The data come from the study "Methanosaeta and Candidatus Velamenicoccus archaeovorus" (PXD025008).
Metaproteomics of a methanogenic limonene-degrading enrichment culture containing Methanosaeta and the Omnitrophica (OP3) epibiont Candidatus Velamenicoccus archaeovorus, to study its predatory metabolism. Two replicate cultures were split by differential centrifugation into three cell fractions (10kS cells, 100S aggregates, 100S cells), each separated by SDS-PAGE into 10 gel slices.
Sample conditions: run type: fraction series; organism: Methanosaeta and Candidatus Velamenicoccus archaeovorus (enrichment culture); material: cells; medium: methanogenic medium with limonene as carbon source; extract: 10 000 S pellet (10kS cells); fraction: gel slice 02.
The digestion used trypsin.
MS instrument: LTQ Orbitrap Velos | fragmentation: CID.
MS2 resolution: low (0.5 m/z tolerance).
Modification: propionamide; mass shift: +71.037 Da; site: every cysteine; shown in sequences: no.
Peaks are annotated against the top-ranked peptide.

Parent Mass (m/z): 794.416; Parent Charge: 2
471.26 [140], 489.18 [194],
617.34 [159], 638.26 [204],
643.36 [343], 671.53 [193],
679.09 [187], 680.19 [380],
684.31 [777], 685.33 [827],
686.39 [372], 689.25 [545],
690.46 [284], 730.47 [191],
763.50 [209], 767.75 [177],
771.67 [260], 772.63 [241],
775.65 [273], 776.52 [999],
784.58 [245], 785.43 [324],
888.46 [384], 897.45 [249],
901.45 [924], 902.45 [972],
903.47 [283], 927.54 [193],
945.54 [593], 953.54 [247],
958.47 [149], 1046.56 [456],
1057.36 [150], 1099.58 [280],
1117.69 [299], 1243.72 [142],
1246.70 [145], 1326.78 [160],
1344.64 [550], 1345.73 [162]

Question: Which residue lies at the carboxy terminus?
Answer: K (lysine).

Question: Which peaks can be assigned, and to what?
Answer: 489.18 is y5; 617.34 is y6; 730.47 is y7; 888.46 is y9; 945.54 is y10; 1046.56 is y11; 1117.69 is y12; 1246.70 is y13; 680.19 is y14²⁺; 471.26 is b4; 643.36 is b6; 1099.58 is b11; 1243.72 is b13; 1344.64 is b14; 927.54 is y10-H2O; 671.53 is y14-H2O²⁺; 953.54 is b10-H2O; 785.43 is precursor-H2O²⁺; 1345.73 is b14 M+1

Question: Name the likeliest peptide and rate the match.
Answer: DILEATGGTLQSGTPK (high)

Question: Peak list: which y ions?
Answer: y5, y6, y7, y9, y10, y11, y12, y13 and y14.

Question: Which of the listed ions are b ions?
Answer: b4, b6, b11, b13 and b14.